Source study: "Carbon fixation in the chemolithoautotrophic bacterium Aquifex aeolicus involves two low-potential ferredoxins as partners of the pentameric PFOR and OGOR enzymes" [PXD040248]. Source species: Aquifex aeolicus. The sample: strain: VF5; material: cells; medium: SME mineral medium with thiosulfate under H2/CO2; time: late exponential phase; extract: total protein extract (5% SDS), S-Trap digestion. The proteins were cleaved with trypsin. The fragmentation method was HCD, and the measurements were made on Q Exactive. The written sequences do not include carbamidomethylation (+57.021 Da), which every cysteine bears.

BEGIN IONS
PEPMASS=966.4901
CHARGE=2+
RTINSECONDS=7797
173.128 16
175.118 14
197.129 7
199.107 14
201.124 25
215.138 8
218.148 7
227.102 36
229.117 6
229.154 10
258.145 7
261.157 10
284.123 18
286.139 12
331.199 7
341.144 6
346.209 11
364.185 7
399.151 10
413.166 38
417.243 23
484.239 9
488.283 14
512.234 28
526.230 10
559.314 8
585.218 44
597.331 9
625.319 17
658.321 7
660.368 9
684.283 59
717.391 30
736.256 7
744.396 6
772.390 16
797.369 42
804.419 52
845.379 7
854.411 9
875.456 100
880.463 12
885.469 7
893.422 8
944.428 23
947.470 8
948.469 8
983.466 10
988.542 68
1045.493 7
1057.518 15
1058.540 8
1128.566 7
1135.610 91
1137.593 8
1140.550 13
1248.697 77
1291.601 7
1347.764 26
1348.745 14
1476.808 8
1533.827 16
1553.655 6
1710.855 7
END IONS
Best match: GDPEGEVLFIASGTAAAQAK
Confidence in the match: very strong
Alternatives: -
Mods: none
Monoisotopic mass: 1930.9636 Da
Precursor error: +1.0 ppm
Cleavages seen: 16 of 19
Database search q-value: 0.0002
From protein: Ferredoxin oxidoreductase alpha subunit (forA1, O67254)
Precursor neutral mass: 1930.966 Da
Stretches of unproven order: G1-D2, P3-E4, A19-K20
Peaks accounted for: y10 875.46 | y12 1135.61 | y13 1248.70 | y11 988.54 | b7 684.28 | y9 804.42 | b6 585.22 | b8 797.37 | internal PEGE 413.17 | internal PE 227.10 | y8 717.39 | internal PEGEV 512.23 | y14 1347.76 | y2-NH3 201.12 | b9 944.43 | y4 417.24 | internal PEG 284.12 | internal PEGEVL 625.32 | y16 1533.83 | b10 1057.52 | y5 488.28 | internal PE-CO 199.11 | y18^2 880.46 | internal GEV 286.14 | y3 346.21 | b4 399.15 | internal LF 261.16 | y7 660.37 | y15 1476.81 | y6 559.31 | y2 218.15 | b11 1128.57 | internal EV 229.12